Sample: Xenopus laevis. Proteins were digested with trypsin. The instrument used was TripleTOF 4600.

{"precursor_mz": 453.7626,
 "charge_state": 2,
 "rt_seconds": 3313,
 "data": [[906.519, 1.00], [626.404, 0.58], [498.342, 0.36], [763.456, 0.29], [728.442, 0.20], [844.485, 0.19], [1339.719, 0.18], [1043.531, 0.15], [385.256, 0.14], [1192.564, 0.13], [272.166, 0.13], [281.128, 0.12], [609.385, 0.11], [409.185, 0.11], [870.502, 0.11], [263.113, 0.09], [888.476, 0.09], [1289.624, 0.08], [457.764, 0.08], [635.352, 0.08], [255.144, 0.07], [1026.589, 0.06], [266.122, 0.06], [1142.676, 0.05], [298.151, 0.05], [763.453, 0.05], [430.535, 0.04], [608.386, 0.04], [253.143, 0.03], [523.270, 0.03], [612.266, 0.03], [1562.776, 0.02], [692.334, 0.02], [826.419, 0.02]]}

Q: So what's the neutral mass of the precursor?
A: 905.511 Da [(m/z − 1.00728) × 2].

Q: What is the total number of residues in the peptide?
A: The peptide has 7 residues.

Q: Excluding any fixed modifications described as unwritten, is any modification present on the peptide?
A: Yes, it bears acetylation on the N-terminus.

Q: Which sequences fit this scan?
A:
1. (ac)-THQLLPR 99%

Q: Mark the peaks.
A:
255.144	y2-NH3
263.113	b2-H2O
281.128	b2
385.256	y3
409.185	b3
498.342	y4
626.404	y5
635.352	b5
763.456	y6
906.519	precursor

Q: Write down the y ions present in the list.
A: y3, y4, y5 and y6.

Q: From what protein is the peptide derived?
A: Thiosulfate sulfurtransferase (mpst.L, Q6DFI3), residues 2 to 8 (not unique: other genes encoding it, 3).

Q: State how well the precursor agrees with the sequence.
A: The deviation from the calculated m/z of 453.7614 is +2.6 ppm.

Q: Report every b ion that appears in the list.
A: b2, b3 and b5.